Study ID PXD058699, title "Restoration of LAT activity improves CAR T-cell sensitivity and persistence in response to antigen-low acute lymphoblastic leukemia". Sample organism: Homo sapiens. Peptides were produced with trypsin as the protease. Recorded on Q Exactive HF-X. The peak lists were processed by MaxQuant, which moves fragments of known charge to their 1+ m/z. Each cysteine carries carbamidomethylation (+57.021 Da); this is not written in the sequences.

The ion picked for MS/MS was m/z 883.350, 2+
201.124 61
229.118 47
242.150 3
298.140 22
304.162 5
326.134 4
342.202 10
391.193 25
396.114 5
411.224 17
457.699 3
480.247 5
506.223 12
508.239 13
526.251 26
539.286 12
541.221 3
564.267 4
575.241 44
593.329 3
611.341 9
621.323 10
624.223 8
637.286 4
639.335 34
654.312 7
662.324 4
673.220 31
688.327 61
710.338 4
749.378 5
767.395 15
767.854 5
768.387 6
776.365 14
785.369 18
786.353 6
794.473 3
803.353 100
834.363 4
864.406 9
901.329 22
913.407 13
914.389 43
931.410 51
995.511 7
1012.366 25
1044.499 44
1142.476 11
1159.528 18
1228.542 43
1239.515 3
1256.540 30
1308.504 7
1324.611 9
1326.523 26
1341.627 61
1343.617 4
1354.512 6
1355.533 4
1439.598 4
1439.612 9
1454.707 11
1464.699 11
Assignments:
  201.124 a_2
  229.118 b_2
  242.150 internal LQ
  304.162 y_2
  342.202 b_3
  391.193 y_3
  396.114 internal LS[+79.9663]D
  411.224 b_4-98
  506.223 y_4
  526.251 b_5-98
  575.241 y_5-98
  624.223 b_5
  639.335 b_6-98
  673.220 y_5
  688.327 y_6-98
  767.395 b_7-98
  803.353 y_7-98
  834.363 prec-98^2
  901.329 y_7
  931.410 y_8-98
  995.511 b_9-98
  1012.366 y_8-17
  1044.499 y_9-98
  1142.476 y_9
  1159.528 y_10-98
  1326.523 y_11-98
  1439.612 y_12-98
Best candidate: DLLS[+79.9663]DLQDIS[+79.9663]DSER
Est. probability: 0.99
Elemental formula: C65H110N18O35P2 | Cleavages seen: 8 of 13 | Observed mass: 1764.685 Da | Order not fixed by the main ion series: D1-L2, S4-D5, L6-Q7, D8-I9, E13-R14